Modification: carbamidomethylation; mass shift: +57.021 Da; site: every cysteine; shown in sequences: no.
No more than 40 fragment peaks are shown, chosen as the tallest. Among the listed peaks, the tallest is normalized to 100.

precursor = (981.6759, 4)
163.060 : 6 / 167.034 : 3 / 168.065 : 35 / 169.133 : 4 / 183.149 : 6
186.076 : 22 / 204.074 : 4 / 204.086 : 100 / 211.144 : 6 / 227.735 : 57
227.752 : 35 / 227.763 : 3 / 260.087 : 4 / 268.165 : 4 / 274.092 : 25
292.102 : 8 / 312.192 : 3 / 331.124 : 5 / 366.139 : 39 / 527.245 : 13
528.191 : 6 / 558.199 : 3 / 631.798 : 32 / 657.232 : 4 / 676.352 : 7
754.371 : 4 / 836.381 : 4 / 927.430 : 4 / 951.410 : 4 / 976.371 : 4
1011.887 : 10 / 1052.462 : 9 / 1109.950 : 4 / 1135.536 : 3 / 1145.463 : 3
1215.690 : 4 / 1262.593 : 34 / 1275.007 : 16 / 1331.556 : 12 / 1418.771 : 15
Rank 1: EGTCQLGDQCCYSHSPAAPVASGDIPITDCPETTTK, probability 90%
Modified residues: only the fixed ones
Intensity explained: 30%
Bonds covered: 10 of 35
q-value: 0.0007
Neutral mass: 3922.674 Da
Fragment ions:
| m/z | ion |
|---|---|
| 260.09 | int SGD |
| 268.17 | int APV |
| 312.19 | int PIT |
| 331.12 | int ASGD |
| 527.25 | int PVASGD |
| 558.20 | b5-H2O |
| 631.80 | y11^2 |
| 676.35 | y6 |
| 836.38 | y7 |
| 951.41 | y8 |
| 976.37 | b17^2 |
| 1011.89 | b18^2 |
| 1052.46 | y9 |
| 1109.95 | b20^2 |
| 1145.46 | b21^2 |
| 1262.59 | y11 |
| 1275.01 | b24^2 |
| 1331.56 | b25^2 |

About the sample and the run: The enzyme used for digestion was trypsin. The spectra were recorded with HCD fragmentation.